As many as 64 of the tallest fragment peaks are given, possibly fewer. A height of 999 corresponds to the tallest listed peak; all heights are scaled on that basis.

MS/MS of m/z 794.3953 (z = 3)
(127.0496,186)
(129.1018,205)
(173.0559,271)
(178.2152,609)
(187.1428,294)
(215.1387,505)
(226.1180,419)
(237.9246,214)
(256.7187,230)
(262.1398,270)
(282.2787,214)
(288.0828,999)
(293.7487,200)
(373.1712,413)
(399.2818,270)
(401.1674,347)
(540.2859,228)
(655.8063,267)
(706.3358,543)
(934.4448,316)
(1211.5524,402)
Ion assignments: 129.1018 y1-H2O+; 173.0559 b2+; 187.1428 LT-CO internal; 215.1387 LT internal; 262.1398 y2+; 288.0828 b3+; 373.1712 a4+; 401.1674 b4+; 706.3358 y6+; 934.4448 y8+; 1211.5524 y10+
Rank 1: GDDILTILTEVNYEVSNKDDK
Confidence: fairly confident, 90%
Other possibilities: none
Theoretical neutral mass: 2380.1646 Da
Error: -0.2 ppm
Intensity explained: 62%
Backbone bonds with an ion: 7 of 20
Neutral mass: 2380.164 Da
Order not fixed by the main ion series: G1-D2, L5-V11, N12-Y13, E14-V15, S16-D19, D20-K21

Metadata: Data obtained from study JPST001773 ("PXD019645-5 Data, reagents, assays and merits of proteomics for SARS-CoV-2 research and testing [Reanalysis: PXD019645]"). The proteins had been digested by trypsin. Analysis was carried out on Orbitrap Fusion Lumos.